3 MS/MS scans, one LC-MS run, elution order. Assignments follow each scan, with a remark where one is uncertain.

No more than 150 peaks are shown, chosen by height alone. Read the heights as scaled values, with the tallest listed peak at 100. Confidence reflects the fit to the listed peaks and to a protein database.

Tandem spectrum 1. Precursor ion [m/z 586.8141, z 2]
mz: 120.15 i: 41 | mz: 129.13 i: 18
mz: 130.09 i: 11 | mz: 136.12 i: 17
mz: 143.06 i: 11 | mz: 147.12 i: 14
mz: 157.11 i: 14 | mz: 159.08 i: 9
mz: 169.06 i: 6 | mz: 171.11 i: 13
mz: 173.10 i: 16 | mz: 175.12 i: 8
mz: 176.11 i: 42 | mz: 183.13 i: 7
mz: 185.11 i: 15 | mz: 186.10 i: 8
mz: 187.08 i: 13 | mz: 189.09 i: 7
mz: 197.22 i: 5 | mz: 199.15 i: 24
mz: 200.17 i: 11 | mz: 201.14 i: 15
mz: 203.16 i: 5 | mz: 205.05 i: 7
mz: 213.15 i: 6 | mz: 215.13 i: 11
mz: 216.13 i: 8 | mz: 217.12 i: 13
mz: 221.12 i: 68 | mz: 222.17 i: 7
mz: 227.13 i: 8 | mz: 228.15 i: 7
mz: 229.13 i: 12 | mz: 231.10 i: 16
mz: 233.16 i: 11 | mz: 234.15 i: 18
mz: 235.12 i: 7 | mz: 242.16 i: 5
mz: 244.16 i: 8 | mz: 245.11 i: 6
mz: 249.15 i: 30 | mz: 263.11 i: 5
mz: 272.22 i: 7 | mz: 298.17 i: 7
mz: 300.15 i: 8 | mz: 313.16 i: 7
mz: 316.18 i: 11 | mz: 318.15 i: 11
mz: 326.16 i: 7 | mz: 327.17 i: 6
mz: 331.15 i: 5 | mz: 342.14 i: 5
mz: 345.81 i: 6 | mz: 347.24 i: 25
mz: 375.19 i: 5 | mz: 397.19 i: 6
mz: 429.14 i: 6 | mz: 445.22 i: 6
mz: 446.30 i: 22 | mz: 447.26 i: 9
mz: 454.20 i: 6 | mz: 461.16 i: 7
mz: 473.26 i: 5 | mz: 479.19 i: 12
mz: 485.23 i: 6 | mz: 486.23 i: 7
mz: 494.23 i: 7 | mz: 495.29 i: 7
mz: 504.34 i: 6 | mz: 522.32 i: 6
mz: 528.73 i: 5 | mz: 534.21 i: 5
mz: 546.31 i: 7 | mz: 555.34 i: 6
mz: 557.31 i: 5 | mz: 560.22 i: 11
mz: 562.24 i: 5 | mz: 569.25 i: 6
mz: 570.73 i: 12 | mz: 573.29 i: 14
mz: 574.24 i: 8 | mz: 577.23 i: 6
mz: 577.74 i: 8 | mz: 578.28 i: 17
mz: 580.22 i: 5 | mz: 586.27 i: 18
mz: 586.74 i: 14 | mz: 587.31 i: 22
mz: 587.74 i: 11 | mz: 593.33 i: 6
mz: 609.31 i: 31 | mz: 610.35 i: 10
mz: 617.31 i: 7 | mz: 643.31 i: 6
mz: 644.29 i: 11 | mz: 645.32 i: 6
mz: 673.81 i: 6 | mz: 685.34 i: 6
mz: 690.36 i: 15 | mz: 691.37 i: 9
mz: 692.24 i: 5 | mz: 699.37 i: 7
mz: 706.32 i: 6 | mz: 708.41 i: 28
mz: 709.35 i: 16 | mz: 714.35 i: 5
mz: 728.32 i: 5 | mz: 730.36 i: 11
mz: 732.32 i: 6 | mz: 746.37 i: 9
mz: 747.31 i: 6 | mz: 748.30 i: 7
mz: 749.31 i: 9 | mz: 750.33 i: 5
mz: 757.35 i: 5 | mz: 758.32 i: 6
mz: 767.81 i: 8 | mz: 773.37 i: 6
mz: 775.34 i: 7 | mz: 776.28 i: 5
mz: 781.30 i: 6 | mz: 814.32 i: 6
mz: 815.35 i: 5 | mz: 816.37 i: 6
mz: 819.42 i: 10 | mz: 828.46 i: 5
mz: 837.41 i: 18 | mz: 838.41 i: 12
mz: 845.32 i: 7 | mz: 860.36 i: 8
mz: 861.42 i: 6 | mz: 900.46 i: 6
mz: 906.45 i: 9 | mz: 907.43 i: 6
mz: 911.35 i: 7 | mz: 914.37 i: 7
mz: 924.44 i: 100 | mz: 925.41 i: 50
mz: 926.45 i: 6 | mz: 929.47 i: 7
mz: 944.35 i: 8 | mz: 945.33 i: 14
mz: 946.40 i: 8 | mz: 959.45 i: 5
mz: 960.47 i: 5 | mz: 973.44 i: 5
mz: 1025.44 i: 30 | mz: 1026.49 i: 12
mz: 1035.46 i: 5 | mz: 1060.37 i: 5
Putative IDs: unassigned

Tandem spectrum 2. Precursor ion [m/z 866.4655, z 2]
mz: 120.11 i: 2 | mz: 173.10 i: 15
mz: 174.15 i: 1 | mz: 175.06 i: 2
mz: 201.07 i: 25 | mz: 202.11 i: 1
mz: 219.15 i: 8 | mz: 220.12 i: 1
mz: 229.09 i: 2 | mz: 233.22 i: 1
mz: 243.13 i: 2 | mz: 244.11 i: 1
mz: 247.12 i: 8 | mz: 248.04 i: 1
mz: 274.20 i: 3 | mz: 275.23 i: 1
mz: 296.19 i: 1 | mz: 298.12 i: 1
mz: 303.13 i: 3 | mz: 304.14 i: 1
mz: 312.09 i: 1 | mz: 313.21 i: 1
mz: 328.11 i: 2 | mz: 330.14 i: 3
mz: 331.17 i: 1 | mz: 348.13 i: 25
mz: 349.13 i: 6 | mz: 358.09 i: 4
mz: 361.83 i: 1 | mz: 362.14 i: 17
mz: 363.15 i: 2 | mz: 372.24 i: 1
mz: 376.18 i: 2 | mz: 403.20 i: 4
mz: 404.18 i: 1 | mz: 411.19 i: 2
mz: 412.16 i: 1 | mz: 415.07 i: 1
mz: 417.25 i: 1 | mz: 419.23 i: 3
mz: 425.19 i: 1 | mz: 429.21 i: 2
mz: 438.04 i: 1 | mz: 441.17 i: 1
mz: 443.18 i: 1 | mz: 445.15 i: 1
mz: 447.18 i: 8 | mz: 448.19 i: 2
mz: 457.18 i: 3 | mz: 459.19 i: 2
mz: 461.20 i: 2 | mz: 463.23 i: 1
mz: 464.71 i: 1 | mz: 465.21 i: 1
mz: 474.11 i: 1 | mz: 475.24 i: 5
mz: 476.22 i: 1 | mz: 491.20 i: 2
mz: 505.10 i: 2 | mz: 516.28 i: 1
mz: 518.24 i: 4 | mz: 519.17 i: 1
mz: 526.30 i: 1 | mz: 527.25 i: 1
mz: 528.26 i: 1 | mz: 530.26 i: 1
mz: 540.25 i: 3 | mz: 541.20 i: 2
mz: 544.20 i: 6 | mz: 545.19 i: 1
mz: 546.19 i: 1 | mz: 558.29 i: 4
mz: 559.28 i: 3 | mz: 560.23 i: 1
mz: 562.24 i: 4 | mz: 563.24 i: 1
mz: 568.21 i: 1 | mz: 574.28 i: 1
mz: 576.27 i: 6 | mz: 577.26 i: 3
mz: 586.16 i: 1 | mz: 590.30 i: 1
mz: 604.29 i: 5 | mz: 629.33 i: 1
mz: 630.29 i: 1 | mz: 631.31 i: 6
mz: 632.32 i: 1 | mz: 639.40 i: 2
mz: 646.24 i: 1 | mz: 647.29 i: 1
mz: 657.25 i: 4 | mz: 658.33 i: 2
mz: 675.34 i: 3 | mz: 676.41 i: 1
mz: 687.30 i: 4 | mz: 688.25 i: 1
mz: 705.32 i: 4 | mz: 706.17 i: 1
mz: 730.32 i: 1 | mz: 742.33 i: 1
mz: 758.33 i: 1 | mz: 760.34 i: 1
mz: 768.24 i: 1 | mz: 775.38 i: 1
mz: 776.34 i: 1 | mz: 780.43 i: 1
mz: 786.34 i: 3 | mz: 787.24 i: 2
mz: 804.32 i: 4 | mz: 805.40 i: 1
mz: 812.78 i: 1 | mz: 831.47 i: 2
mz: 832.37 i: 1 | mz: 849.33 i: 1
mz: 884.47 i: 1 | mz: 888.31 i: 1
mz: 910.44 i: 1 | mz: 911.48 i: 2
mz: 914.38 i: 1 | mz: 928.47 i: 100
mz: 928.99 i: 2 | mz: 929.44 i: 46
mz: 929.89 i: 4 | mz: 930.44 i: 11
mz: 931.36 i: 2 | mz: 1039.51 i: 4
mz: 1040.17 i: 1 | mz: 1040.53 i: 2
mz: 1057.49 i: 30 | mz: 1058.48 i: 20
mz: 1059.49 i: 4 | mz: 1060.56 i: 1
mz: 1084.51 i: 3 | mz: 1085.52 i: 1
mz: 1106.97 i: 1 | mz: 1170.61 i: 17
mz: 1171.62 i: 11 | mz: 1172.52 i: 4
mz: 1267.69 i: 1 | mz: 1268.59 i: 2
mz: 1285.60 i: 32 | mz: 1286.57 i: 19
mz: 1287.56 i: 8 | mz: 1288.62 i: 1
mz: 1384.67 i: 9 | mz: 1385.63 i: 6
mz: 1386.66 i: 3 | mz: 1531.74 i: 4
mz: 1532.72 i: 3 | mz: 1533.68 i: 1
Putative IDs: no peptide assigned

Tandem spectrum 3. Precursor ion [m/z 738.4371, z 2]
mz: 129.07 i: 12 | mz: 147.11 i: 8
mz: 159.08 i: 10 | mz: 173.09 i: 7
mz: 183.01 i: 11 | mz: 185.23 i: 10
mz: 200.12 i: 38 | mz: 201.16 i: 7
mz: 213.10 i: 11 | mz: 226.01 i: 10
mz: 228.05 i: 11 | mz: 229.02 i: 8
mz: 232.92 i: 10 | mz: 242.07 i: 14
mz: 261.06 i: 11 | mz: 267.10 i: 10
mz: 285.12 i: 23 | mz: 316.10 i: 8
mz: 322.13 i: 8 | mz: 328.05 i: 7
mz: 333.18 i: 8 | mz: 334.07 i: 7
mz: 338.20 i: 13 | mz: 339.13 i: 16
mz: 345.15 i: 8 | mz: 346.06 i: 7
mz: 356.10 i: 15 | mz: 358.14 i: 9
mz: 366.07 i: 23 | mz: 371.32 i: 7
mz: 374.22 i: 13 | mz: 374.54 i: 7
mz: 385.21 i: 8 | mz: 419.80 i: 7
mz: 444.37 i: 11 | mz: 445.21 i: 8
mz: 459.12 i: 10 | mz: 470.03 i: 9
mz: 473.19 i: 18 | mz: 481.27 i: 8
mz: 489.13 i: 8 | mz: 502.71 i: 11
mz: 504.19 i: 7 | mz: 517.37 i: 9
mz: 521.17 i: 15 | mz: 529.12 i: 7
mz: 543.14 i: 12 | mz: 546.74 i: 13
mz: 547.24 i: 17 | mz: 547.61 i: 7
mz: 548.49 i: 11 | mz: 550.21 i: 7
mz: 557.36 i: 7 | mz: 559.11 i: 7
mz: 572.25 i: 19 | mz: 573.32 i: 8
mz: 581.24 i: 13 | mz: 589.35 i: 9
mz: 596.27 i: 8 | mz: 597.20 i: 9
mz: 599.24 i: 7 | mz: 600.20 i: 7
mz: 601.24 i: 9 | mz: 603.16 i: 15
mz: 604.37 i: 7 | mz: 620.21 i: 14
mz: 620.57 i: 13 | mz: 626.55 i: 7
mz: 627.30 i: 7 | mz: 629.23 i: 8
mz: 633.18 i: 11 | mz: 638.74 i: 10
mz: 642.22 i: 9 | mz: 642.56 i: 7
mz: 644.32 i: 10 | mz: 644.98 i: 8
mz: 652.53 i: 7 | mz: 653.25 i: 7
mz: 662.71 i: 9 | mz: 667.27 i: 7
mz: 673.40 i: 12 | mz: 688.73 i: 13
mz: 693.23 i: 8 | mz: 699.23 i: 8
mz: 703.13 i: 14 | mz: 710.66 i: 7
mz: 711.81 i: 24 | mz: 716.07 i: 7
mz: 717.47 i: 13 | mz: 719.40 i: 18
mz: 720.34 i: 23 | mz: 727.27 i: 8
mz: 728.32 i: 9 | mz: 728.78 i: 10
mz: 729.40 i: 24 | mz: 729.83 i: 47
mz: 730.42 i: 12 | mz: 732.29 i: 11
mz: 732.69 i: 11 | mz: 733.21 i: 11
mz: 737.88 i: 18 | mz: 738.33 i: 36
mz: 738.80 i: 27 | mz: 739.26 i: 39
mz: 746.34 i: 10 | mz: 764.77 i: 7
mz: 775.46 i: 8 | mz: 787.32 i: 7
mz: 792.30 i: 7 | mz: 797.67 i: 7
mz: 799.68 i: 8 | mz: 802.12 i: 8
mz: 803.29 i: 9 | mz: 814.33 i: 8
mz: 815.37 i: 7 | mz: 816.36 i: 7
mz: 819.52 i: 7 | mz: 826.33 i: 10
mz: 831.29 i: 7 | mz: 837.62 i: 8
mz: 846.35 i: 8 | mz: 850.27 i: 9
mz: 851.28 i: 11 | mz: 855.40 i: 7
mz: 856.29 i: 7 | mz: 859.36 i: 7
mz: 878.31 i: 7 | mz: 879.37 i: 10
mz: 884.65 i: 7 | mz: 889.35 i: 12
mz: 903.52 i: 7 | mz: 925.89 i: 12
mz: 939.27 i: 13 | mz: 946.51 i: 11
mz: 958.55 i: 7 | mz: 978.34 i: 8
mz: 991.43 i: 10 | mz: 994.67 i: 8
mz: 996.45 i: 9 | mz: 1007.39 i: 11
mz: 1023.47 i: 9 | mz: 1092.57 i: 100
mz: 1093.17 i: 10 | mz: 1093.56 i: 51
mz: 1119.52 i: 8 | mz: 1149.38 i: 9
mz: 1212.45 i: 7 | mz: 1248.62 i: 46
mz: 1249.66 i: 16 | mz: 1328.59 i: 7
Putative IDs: not identified

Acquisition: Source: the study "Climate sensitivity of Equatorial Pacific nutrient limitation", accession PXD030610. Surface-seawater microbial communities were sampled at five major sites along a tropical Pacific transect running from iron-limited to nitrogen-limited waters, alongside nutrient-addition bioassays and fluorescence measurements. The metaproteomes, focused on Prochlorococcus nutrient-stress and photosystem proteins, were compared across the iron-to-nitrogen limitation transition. Experimental condition: organism: marine plankton community; material: filtered near-surface seawater particles. Protein digestion was performed with trypsin. Acquisition was done on Orbitrap Fusion. Fragments were measured at unit resolution, so match them within 0.5 m/z.